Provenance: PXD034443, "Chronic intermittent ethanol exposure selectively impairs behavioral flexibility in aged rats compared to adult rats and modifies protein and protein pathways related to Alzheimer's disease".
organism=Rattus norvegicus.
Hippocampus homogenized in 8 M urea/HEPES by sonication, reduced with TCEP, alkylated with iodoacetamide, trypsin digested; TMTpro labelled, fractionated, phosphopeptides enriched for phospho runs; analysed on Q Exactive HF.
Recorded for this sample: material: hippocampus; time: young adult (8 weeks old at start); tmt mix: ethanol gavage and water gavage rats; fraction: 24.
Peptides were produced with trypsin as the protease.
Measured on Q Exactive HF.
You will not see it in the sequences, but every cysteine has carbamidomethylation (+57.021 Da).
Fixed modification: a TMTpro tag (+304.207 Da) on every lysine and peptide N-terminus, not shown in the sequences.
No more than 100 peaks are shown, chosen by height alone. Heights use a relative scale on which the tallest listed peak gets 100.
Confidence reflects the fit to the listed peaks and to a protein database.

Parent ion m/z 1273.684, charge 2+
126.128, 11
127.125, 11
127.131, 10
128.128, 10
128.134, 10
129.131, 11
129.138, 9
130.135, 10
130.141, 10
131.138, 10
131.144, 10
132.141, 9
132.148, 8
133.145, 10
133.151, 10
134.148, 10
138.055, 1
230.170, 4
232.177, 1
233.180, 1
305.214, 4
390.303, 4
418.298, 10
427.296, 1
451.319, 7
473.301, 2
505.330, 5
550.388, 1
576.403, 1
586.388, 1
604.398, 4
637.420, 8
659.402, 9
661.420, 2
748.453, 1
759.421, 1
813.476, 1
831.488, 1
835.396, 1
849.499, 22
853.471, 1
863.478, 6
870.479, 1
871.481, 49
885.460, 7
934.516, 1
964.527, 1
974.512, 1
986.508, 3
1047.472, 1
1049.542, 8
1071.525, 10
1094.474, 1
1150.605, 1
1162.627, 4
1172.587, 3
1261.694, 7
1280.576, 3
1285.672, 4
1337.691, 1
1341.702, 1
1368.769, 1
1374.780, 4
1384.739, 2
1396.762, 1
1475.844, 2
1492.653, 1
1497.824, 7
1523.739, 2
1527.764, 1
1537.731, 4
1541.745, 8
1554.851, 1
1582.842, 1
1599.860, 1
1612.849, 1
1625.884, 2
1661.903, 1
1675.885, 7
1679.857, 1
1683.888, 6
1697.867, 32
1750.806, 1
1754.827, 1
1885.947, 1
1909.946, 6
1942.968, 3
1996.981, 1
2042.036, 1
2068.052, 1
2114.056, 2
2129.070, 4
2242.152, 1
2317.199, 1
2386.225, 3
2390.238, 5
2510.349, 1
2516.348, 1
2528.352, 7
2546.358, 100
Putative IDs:
- ISVGSDADLVIWDPDSVK with a sodium ion in place of a proton (+21.982 Da) (unlocalised) - fairly high
From protein: Dihydropyrimidinase-related protein 2 (Dpysl2, P47942); Position in protein: 401-418; Organism: Rattus norvegicus
Peak assignments: 126.128 tag reporter; 127.125 tag reporter; 127.131 tag reporter; 128.128 tag reporter; 128.134 tag reporter; 129.131 tag reporter; 129.138 tag reporter; 130.135 tag reporter; 130.141 tag reporter; 131.138 tag reporter; 131.144 tag reporter; 132.141 tag reporter; 132.148 tag reporter; 133.145 tag reporter; 133.151 tag reporter; 134.148 tag reporter; 305.214 tag ion; 390.303 a1; 418.298 b1; 451.319 y1; 505.330 b2; 550.388 y2; 576.403 a3; 586.388 b3-H2O; 604.398 b3; 637.420 y3; 661.420 b4; 748.453 b5; 831.488 y5-H2O; 849.499 y5; 863.478 b6; 934.516 b7; 986.508 y6; 1049.542 b8; 1162.627 b9; 1172.587 y7; 1261.694 b10; 1285.672 y8; 1374.780 b11; 1384.739 y9; 1497.824 y10; 1612.849 y11; 1679.857 b13-H2O; 1683.888 y12; 1697.867 b13; 1885.947 y14; 1909.946 b15; 1942.968 y15; 1996.981 b16; 2042.036 y16; 2129.070 y17; 2546.358 precursor